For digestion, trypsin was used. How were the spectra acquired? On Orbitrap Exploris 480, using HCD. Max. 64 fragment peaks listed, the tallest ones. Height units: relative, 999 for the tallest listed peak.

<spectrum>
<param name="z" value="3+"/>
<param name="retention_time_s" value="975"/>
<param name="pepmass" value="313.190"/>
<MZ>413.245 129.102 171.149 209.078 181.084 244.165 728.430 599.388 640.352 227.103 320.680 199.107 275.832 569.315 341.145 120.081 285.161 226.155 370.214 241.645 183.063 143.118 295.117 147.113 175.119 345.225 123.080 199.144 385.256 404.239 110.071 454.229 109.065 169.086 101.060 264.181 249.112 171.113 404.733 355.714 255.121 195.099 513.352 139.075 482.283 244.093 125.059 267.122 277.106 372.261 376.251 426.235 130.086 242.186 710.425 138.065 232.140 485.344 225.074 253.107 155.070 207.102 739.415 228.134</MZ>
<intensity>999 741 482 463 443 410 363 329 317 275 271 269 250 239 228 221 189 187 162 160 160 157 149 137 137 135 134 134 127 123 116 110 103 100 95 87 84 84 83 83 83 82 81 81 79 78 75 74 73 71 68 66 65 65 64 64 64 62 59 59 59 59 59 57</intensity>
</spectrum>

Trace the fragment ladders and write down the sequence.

Precursor record: m/z 313.190 | charge 3+ | neutral mass 936.548 Da.

y series | from C-terminus | start H2O + H+ (19.018):
y1 175.119: +156.101 = R
y2 232.140: +57.021 = G
y3 345.225: +113.085 = L/I
y4 482.283: +137.058 = H
y5 569.315: +87.032 = S
y6 640.352: +71.037 = A
y7 739.415: +99.063 = V
MH+ - last y ion: 198.14 = perhaps V + V

From these steps alone: [198.14]VASHLGR. L stands for leucine or isoleucine, which have the same mass.

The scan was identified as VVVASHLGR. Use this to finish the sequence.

Gap 198.14 -> VV (198.137)
Whole peptide: calculated 936.550 Da, measured 936.548.

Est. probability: 99%
Fragment assignments:
y1 +R	175.119
y2 +G	232.140
y3 +L	345.225
y4 +H	482.283
y4^2	241.645
y5 +S	569.315
y5^2	285.161
y6 +A	640.352
y6^2	320.680
y7 +V	739.415
y7^2	370.214
b2 +VV	199.144
a2	171.149
H immonium	110.071